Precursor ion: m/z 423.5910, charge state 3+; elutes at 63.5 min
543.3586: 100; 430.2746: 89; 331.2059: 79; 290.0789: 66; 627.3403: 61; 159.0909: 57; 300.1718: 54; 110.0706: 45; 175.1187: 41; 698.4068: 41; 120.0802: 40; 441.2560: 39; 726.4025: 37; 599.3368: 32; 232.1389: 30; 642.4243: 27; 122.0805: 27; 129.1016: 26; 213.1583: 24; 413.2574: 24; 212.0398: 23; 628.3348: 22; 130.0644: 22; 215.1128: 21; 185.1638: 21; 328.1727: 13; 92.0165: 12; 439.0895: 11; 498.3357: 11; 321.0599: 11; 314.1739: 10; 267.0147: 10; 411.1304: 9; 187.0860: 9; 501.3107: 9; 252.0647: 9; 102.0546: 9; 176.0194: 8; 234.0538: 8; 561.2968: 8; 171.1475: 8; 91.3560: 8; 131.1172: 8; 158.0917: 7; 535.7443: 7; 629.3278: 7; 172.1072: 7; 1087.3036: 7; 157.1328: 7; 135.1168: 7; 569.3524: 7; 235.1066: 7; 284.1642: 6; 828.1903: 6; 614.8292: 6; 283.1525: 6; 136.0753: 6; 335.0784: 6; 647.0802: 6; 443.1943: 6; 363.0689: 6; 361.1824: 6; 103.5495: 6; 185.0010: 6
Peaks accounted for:
175.1187 y1 +R
232.1389 y2 +G
331.2059 y3 +V
430.2746 y4 +V
543.3586 y5 +L
642.4243 y6 +V
328.1727 b3 +GRN
441.2560 b4 +L
627.3403 b5 +W
314.1739 b5++
726.4025 b6 +V
158.0917 y1-NH3
215.1128 y2-NH3
413.2574 y4-NH3
599.3368 a5
698.4068 a6
185.1638 internal-VL-CO
213.1583 internal-VL
300.1718 internal-LW
159.0909 W immonium
Peptide call: GRNLWVLVVGR, 99%
Precursor mass error: -0.1 ppm
Bond coverage: 8 of 10
Protein: Carboxypeptidase M (CPM, P14384)
Residues: 54-64
Residues whose order the peaks leave open: G1-N3

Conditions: Taxon: Homo sapiens. Digestion was done with trypsin. Dissociation method: HCD.